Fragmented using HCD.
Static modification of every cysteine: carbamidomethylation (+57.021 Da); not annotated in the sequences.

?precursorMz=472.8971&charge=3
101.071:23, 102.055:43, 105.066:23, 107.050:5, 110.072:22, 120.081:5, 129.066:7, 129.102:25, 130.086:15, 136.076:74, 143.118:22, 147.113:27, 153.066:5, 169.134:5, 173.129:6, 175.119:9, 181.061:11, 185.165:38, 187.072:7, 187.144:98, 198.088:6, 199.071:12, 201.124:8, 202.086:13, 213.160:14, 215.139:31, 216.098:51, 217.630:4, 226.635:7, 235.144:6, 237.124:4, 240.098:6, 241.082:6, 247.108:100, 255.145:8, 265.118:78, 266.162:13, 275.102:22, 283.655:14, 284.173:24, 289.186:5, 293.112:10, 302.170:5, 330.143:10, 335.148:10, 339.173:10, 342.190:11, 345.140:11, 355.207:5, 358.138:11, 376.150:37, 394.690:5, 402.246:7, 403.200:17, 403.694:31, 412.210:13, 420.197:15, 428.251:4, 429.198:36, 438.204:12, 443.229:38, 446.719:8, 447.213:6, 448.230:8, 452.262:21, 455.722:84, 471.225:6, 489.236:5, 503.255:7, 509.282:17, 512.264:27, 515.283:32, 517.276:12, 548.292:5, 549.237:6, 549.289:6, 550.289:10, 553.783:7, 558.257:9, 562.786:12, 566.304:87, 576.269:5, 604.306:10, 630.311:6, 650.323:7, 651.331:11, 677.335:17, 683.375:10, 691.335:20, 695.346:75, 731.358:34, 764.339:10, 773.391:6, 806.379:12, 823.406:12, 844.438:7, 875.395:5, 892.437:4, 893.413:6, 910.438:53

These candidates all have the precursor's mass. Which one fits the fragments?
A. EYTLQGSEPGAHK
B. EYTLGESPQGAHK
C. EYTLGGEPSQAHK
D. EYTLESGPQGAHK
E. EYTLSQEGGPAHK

E.

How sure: very high
Annotated peaks: {"101.071": "imm(Q)", "102.055": "a1", "110.072": "imm(H)", "129.102": "y1-18", "130.086": "y1-17", "136.076": "imm(Y)", "147.113": "y1", "173.129": "LS-28 internal", "187.072": "EG internal", "187.144": "TL-28 internal", "198.088": "SQ-18 internal", "201.124": "LS internal", "215.139": "TL internal", "216.098": "SQ internal", "226.635": "y4^2+", "255.145": "y5^2+", "265.118": "a2", "266.162": "y2-18", "275.102": "b2-18", "283.655": "y6^2+", "284.173": "y2", "293.112": "b2", "302.170": "TLS internal", "339.173": "y7-18^2+", "345.140": "SQE internal", "355.207": "y3", "376.150": "b3-18", "403.200": "y8-18^2+", "403.694": "y8-17^2+", "412.210": "y8^2+", "446.719": "y9-18^2+", "447.213": "y9-17^2+", "452.262": "y4", "455.722": "y9^2+", "489.236": "b4-18", "503.255": "y10-18^2+", "509.282": "y5", "512.264": "y10^2+", "553.783": "y11-18^2+", "562.786": "y11^2+", "566.304": "y6", "576.269": "b5-18", "677.335": "y7-18", "695.346": "y7", "806.379": "y8-17", "823.406": "y8", "892.437": "y9-18", "893.413": "y9-17", "910.438": "y9"}